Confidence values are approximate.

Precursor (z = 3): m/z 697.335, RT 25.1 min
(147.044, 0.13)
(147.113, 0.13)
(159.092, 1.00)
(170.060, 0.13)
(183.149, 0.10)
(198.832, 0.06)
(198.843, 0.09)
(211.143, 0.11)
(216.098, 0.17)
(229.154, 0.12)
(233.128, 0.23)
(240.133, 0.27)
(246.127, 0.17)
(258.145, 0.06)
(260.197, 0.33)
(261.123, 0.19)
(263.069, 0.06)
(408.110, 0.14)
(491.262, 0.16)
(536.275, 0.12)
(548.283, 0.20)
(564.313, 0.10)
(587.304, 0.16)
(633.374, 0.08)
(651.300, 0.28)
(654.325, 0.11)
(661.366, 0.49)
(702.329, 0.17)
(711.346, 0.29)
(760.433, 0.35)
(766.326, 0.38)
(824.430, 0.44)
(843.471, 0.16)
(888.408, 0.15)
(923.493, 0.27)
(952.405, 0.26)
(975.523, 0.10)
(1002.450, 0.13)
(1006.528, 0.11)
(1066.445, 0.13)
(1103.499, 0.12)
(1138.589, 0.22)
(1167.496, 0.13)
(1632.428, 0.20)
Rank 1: YPIEHGIITNWDDM[Oxidation]EKI (confidence 99%)
Modifications: oxidation on M14; Elemental formula: C94H140N22O30S; Matched intensity: 63%; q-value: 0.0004
Peak assignments:
(147.044, 0.13) [none]
(147.113, 0.13) [none]
(159.092, 1.00) [imm W]
(170.060, 0.13) [none]
(183.149, 0.10) [PI-CO internal]
(198.832, 0.06) [none]
(198.843, 0.09) [none]
(211.143, 0.11) [PI internal]
(216.098, 0.17) [TN internal]
(229.154, 0.12) [none]
(233.128, 0.23) [a(2)]
(240.133, 0.27) [EK-H2O internal]
(246.127, 0.17) [none]
(258.145, 0.06) [EK internal]
(260.197, 0.33) [y(2)]
(261.123, 0.19) [b(2)]
(263.069, 0.06) [DM[Oxidation] internal]
(408.110, 0.14) [none]
(491.262, 0.16) [none]
(536.275, 0.12) [y(4)]
(548.283, 0.20) [none]
(564.313, 0.10) [none]
(587.304, 0.16) [y(5)-CH4SO]
(633.374, 0.08) [none]
(651.300, 0.28) [y(5)]
(654.325, 0.11) [b(11)-NH3^2]
(661.366, 0.49) [none]
(702.329, 0.17) [y(6)-CH4SO]
(711.346, 0.29) [b(12)-H2O^2]
(760.433, 0.35) [none]
(766.326, 0.38) [y(6)]
(824.430, 0.44) [none]
(843.471, 0.16) [none]
(888.408, 0.15) [y(7)-CH4SO]
(923.493, 0.27) [b(8)]
(952.405, 0.26) [y(7)]
(975.523, 0.10) [none]
(1002.450, 0.13) [y(8)-CH4SO]
(1006.528, 0.11) [b(9)-H2O]
(1066.445, 0.13) [y(8)]
(1103.499, 0.12) [y(9)-CH4SO]
(1138.589, 0.22) [b(10)]
(1167.496, 0.13) [y(9)]
(1632.428, 0.20) [none]

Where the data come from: The sample under study is from Homo sapiens. Experimental condition: material: neutrophil extracellular trap proteins (nuclease-released); treatment: PMA (phorbol 12-myristate 13-acetate); dose: 50 nM; time: 4 h stimulation; medium: RPMI 1640 with 2% human AB serum. The sample was digested using trypsin. MS/MS acquired on Q Exactive.